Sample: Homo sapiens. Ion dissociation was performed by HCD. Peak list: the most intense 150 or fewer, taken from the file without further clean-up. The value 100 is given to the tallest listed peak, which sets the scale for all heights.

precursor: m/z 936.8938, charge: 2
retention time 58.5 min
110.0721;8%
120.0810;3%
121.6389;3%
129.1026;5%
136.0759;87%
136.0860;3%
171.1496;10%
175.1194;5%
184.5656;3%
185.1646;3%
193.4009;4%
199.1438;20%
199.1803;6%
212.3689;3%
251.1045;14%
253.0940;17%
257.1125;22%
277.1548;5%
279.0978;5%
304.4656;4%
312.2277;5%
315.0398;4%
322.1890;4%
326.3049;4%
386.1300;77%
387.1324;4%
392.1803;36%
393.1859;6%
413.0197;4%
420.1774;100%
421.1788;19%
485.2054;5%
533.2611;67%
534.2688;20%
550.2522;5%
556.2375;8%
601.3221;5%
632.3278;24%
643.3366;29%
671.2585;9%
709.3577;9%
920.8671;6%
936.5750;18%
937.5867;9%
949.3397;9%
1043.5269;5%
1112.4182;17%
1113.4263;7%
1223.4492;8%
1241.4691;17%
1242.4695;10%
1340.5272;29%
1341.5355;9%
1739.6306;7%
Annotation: 420.1774 [b3] | 136.0759 [imm(Y)] | 386.1300 [y3] | 533.2611 [b4] | 392.1803 [a3] | 1340.5272 [y11] | 632.3278 [b5] | 257.1125 [b2] | 534.2688 [b4 M+1] | 421.1788 [b3 M+1] | 1241.4691 [y10] | 253.0940 [HD internal] | 1112.4182 [y9] | 251.1045 [DY-CO internal] | 1242.4695 [y10 M+1] | 671.2585 [y6] | 1341.5355 [y11 M+1] | 1223.4492 [y10-H2O] | 110.0721 [imm(H)] | 556.2375 [y5] | 1113.4263 [y9 M+1] | 393.1859 [a3 M+1] | 279.0978 [DY internal] | 485.2054 [y4] | 277.1548 [YI internal] | 387.1324 [y3 M+1]
Peptide matches:
  (ac)-VDYIVEYDYDAVHDD (99%)
Modifications: acetylation on the N-terminus
Elemental formula: C84H113N17O32
Monoisotopic mass: 1871.7738 Da
Mass error: -0.4 ppm
Organism: Homo sapiens